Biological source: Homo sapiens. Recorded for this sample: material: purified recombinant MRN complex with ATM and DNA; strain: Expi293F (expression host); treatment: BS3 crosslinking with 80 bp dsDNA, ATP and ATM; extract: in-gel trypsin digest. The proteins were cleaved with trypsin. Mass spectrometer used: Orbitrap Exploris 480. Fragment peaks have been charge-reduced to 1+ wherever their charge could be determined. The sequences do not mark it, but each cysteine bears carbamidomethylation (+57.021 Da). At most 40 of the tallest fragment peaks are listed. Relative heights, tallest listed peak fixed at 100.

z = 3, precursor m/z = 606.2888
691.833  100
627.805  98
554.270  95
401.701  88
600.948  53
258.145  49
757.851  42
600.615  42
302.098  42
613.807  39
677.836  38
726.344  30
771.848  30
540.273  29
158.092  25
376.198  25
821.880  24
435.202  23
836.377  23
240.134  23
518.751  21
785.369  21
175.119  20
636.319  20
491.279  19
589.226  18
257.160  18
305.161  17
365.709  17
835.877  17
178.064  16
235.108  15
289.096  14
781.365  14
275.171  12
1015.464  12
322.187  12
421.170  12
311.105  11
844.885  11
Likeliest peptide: RYRPNDFSAFQCQK
Confidence in the match: 0.99
Modifications: only the fixed ones
Monoisotopic mass: 1815.8475 Da
Mass error: -1.6 ppm
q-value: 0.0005
Observed mass: 1815.845 Da
Order not shown by the fragments: R1-D6, F7-S8
Peak assignments: 235.108 [internal-FS], 257.160 [y2-H2O], 258.145 [y2-NH3], 275.171 [y2], 289.096 [internal-QC], 401.701 [b6++], 421.170 [internal-DFSA], 435.202 [y3], 518.751 [b8++], 554.270 [b9++], 600.615 [precursor-NH3+++], 600.948 [precursor-NH3+++ iso1], 627.805 [b10++], 691.833 [b11++], 771.848 [b12++], 781.365 [y6], 785.369 [b6-NH3], 821.880 [y13-H2O++], 835.877 [b13++], 836.377 [b13++ iso1], 1015.464 [y8]